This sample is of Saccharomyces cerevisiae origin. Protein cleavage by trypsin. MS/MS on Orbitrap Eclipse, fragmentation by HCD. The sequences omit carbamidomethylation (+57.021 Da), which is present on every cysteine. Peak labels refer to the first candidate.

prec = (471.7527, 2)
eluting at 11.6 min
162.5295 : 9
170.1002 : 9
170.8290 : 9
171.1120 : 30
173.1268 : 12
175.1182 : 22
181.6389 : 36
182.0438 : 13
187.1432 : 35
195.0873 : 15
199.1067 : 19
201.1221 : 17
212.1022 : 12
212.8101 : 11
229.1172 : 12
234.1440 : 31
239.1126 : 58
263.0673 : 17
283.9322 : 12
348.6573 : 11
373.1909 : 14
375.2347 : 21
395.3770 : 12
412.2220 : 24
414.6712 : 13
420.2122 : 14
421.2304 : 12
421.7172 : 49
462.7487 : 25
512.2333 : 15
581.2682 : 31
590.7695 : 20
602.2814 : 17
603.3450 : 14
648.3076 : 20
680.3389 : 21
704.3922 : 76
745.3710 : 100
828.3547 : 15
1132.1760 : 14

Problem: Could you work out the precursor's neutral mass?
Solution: Computed: 941.491 Da. Method: (m/z − 1.00728) × 2.

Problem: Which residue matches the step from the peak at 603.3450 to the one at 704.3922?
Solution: Here the gap is 101.0472, a match for threonine (T) with its residue mass of 101.0477.

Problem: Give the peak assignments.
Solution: {"175.1182": "y1", "239.1126": "b2", "375.2347": "y3", "412.2220": "y7-H2O 2+", "421.2304": "y7 2+", "462.7487": "prec-H2O 2+", "603.3450": "y5", "704.3922": "y6"}

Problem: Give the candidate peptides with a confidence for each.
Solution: THTIDLSR
P(correct): 98%

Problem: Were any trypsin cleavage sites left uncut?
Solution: Zero.